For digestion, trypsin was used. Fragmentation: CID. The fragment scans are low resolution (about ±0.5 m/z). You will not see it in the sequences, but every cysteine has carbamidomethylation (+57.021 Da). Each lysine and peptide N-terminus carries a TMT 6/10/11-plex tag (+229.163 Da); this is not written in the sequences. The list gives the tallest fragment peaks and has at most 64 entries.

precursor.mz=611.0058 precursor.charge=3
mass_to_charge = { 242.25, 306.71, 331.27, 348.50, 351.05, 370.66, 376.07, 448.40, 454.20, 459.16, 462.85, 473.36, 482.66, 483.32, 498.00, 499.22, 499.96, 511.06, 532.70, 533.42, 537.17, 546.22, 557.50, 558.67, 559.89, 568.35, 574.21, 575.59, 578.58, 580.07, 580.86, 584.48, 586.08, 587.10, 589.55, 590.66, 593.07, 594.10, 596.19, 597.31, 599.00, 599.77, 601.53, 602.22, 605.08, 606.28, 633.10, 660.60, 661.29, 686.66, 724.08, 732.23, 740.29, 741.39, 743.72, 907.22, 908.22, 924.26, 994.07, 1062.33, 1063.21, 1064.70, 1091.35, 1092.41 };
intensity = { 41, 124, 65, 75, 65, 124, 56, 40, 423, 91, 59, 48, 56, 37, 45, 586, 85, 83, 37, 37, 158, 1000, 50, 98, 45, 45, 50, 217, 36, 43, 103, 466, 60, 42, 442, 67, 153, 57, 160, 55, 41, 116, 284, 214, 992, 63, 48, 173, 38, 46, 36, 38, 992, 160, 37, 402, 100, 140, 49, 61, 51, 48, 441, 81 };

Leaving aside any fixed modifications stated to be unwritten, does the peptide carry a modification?
The answer is no.

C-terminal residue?
That is arginine (R).

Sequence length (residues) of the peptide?
A total of 15 residues.

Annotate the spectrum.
{"306.71": "b4^2+", "370.66": "b5^2+", "454.20": "y8^2+", "459.16": "y4", "499.22": "b3", "511.06": "b8^2+", "537.17": "y10-H2O^2+", "546.22": "y10^2+", "596.19": "y5", "597.31": "y5 isotope", "605.08": "precursor-H2O^3+", "686.66": "b11^2+", "740.29": "b5", "741.39": "b5 isotope", "743.72": "b12^2+", "907.22": "y8", "908.22": "y8 isotope", "924.26": "b7", "1091.35": "y10", "1092.41": "y10 isotope"}

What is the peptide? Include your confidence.
TPALQPSPDVHNGLR - confident

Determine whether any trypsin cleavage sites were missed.
No missed sites.